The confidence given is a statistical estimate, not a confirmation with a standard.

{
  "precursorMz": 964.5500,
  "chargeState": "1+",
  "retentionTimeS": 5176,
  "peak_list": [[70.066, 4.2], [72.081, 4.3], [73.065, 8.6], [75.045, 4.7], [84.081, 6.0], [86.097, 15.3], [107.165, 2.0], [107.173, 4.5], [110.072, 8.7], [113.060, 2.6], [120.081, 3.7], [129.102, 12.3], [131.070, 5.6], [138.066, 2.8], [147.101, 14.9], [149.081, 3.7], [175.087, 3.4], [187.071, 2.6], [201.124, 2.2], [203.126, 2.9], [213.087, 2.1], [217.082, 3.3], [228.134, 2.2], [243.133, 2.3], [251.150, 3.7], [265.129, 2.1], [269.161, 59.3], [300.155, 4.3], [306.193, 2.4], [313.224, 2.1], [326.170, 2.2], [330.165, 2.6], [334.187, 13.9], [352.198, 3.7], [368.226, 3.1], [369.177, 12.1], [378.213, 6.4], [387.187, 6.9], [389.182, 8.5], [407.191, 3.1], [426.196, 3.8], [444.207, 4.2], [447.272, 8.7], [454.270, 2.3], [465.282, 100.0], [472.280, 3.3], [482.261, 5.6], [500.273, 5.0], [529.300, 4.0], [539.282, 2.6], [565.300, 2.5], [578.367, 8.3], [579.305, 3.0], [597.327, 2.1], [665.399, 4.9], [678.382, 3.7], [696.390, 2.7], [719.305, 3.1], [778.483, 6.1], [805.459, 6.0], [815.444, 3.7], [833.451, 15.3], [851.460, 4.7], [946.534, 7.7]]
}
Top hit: GELSLPVHL, secure, 99%
Modifications: none
Molecular formula: C44H73N11O13
Calculated mass: 963.5389 Da
Precursor error: +3.9 ppm
Explained intensity: 69%
Bonds covered: 7 of 8
Precursor neutral mass: 963.543 Da
Order not shown by the fragments: G1-E2
Assignments: 70.066 [imm. P] | 72.081 [imm. V] | 86.097 [imm. L/I] | 110.072 [imm. H] | 187.071 [b2] | 201.124 [int. LS] | 243.133 [int. EL] | 251.150 [y2-H2O] | 269.161 [y2] | 300.155 [b3] | 330.165 [int. ELS] | 334.187 [int. PVH] | 368.226 [y3] | 369.177 [b4-H2O] | 387.187 [b4] | 447.272 [y4-H2O] | 465.282 [y4] | 482.261 [b5-H2O] | 500.273 [b5] | 578.367 [y5] | 597.327 [b6] | 665.399 [y6] | 678.382 [b7-H2O] | 696.390 [b7] | 778.483 [y7] | 805.459 [a8] | 815.444 [b8-H2O] | 833.451 [b8] | 946.534 [prec-H2O]

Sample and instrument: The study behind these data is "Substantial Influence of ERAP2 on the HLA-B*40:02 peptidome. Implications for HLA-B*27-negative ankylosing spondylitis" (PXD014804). Sample from Homo sapiens. Take into account that no protease digestion was applied to these peptides. Data were collected with HCD fragmentation on Q Exactive.